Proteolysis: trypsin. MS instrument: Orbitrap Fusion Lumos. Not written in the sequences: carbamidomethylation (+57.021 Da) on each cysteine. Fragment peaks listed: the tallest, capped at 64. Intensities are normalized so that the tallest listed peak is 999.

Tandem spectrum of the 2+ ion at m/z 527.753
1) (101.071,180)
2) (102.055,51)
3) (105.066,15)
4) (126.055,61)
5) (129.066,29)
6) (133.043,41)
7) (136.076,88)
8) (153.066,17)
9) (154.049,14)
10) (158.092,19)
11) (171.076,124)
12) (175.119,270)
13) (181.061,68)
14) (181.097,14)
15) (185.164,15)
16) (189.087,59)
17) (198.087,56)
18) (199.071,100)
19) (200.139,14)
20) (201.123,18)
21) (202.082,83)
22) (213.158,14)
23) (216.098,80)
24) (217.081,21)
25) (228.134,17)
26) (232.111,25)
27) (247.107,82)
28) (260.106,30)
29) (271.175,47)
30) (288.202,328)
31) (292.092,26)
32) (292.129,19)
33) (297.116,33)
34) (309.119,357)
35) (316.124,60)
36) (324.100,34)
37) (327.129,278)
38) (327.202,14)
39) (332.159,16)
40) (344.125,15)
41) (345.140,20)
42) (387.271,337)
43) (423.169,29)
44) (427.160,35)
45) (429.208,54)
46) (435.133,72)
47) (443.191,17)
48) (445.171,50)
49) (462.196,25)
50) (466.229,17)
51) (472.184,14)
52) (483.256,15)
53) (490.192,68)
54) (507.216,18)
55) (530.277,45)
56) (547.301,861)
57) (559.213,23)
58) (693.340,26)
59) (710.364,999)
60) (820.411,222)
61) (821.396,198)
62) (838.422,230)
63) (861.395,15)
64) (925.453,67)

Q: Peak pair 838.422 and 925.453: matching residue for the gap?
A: Taking the difference yields 87.031, in agreement with serine (S), residue mass 87.032.

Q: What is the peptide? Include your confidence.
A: ESQYCVLR 99%

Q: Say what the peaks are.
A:
- y1, 175.119
- y2, 288.202
- y3, 387.271
- y4, 547.301
- y5, 710.364
- y6, 838.422
- y7, 925.453
- b2, 217.081
- b3, 345.140
- y1-NH3, 158.092
- y2-NH3, 271.175
- y4-NH3, 530.277
- y5-NH3, 693.340
- y6-NH3, 821.396
- b2-H2O, 199.071
- b3-H2O, 327.129
- b4-H2O, 490.192
- a1, 102.055
- a2, 189.087
- int. VL-CO, 185.164
- int. SQ-H2O, 198.087
- int. VL, 213.158
- int. SQ, 216.098
- int. CV-CO, 232.111
- int. CV, 260.106
- int. QY, 292.129
- int. YC, 324.100
- int. YCV, 423.169
- Q immonium, 101.071
- C(cam) immonium, 133.043
- Y immonium, 136.076

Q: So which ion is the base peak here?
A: m/z 710.364 is y5: the last 5 residues (YCVLR), charge 1+.

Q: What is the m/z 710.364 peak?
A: The ion observed at m/z 710.364 is y5. It represents the last 5 residues (YCVLR), charge 1+.

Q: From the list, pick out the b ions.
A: b2 and b3.

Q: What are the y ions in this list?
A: y1, y2, y3, y4, y5, y6 and y7.